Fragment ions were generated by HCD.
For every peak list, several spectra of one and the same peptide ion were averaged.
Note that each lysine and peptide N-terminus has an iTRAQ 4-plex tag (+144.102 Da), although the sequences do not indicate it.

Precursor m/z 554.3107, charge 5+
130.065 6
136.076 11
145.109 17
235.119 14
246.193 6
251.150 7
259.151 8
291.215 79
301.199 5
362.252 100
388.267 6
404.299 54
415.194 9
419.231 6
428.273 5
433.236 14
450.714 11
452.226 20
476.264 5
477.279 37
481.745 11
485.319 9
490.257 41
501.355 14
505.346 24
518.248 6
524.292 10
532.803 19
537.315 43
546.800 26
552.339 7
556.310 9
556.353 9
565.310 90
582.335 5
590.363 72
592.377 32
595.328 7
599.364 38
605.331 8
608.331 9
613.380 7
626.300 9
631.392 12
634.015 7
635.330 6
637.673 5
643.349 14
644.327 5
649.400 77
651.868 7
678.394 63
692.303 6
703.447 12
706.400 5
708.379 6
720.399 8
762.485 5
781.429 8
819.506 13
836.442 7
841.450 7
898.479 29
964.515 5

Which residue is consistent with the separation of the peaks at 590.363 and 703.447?
Observed difference: 113.084. Matching residue: leucine or isoleucine (L/I). Residue mass: 113.084.

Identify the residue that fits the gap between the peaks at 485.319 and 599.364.
Difference 114.045, in line with asparagine (N) (residue mass 114.043).

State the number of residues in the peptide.
21 residues.

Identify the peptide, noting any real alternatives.
  NILNHENIPLHINFNHILDAK: near certain

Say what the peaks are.
intact tag: 145.109
int(LH): 251.150
b(1): 259.151
y(1): 291.215
y(2): 362.252
b(6)^2: 433.236
y(3): 477.279
b(7)-NH3^2: 481.745
b(3): 485.319
b(7)^2: 490.257
b(8)^2: 546.800
b(13)^3: 556.310
b(4)-NH3: 582.335
y(4): 590.363
b(9)^2: 595.328
b(4): 599.364
b(14)^3: 605.331
y(9)^2: 608.331
b(15)^3: 643.349
b(10)^2: 651.868
y(5): 703.447
b(11)^2: 720.399
y(12)-NH3^2: 781.429
b(15)^2: 964.515

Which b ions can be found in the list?
b1, b3, b4, b6, b7, b8, b9, b10, b11, b13, b14 and b15.

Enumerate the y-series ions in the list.
y1, y2, y3, y4, y5 and y9.

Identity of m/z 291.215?
The peak at m/z 291.215 belongs to y(1), i.e. the last residue (K), charge 1+.